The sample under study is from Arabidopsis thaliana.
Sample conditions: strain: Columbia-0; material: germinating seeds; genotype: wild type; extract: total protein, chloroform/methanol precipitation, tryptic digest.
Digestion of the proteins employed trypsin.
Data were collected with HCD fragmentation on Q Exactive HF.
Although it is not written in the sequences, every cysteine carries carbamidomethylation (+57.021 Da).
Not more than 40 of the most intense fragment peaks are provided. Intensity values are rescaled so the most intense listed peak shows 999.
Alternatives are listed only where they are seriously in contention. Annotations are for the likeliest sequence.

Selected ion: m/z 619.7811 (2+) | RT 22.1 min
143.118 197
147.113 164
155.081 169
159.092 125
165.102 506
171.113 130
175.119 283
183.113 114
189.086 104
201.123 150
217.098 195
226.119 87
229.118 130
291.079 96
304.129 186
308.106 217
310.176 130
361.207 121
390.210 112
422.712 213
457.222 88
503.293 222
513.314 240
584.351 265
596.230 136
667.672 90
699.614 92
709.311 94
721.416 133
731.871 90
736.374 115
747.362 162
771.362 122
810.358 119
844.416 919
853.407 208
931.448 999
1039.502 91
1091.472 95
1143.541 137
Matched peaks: 175.119 (y1) | 390.210 (y3) | 503.293 (y4) | 747.362 (y6) | 844.416 (y7) | 422.712 (y7++) | 931.448 (y8) | 1091.472 (y9) | 308.106 (b2) | 457.222 (y8-H2O++) | 201.123 (int DL-CO) | 229.118 (int DL)
Ranking:
#1 FCSPEDLTNR | almost certain, 99%
Mods: only the fixed ones
Formula: C51H79N15O19S
Calculated mass: 1237.5397 Da
Explained intensity: 46%
Cleavages seen: 7 of 9
Measured neutral mass: 1237.548 Da